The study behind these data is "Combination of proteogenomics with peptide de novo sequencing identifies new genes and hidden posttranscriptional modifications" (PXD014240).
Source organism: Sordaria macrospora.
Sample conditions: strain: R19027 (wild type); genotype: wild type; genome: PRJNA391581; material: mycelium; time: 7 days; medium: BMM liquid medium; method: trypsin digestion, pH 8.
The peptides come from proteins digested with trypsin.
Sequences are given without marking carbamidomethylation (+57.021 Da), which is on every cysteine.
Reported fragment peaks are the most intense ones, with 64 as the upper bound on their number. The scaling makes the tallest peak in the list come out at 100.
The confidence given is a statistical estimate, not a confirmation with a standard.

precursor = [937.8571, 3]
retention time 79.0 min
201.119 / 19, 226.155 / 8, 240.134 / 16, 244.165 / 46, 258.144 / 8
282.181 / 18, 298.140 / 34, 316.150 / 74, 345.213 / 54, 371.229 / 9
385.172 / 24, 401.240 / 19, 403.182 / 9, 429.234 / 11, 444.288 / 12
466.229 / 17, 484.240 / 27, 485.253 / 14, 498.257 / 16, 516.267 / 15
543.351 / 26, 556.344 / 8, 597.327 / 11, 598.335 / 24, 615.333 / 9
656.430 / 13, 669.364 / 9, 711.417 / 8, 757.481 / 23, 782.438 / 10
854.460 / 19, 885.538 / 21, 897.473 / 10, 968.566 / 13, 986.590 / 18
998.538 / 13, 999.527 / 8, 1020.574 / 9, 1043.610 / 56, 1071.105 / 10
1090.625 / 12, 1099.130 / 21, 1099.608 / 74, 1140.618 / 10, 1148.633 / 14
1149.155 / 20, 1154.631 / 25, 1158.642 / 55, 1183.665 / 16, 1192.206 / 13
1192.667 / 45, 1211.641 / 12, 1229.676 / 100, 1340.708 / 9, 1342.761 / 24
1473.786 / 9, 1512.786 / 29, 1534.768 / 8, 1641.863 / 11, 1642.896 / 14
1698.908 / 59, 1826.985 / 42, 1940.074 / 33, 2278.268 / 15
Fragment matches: 1229.68 is y12 | 316.15 is b3 | 1698.91 is y17 | 1043.61 is y10 | 1158.64 is y11 | 345.21 is y3 | 244.17 is y2 | 1826.99 is y18 | 298.14 is b3-H2O | 1940.07 is y19 | 543.35 is y5 | 1342.76 is y13 | 757.48 is y7 | 885.54 is y8 | 1099.13 is y22^2 | 401.24 is a4 | 854.46 is b9-H2O | 986.59 is y9 | 240.13 is internal VGT-H2O | 1183.67 is y24-NH3^2 | 498.26 is b5-H2O | 516.27 is b5 | 2278.27 is y23-H2O | 1148.63 is y23^2 | 656.43 is y6 | 968.57 is y9-H2O | 444.29 is y4 | 1211.64 is y12-H2O | 429.23 is b4 | 1641.86 is y16 | 597.33 is b6-H2O | 1140.62 is y11-H2O | 615.33 is b6 | 1340.71 is y27-H2O^2 | 371.23 is internal GTVI | 1473.79 is y14 | 403.18 is internal SDLS | 258.14 is internal VGT | 226.16 is y2-H2O
Best match: LSDLSVGTVIKGPAMLADGTQTIVVTPK (confidence 0.99)
Modified residues: none
Formula: C124H215N31O40S
Theoretical neutral mass: 2810.5463 Da
Precursor error: +1.1 ppm
Explained intensity: 68%
Bond coverage: 21 of 27
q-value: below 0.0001
Measured neutral mass: 2810.549 Da
Order not shown by the fragments: L1-D3, G7-V9, P13-A14, P27-K28